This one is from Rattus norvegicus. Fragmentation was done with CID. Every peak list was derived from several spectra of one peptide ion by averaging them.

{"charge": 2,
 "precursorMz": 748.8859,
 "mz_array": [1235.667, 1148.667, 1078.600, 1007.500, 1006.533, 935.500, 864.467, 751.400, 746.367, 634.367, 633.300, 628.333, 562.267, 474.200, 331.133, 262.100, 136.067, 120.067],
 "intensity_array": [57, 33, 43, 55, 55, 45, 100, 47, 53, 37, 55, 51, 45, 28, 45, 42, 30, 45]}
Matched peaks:
- 331.133: b3-H2O
- 474.200: b5-NH3
- 562.267: b6
- 633.300: b7
- 746.367: b8
- 751.400: y6
- 864.467: y7
- 935.500: y8
- 1006.533: y9
- 1007.500: b10
- 1148.667: y11
- 1235.667: y12
Candidate: NFSAAAAINFPFAR, 0.99
Mods: none; Theoretical neutral mass: 1495.7572 Da; Intensity explained: 71%; Order not shown by the fragments: N1-F2, N9-F10, P11-R14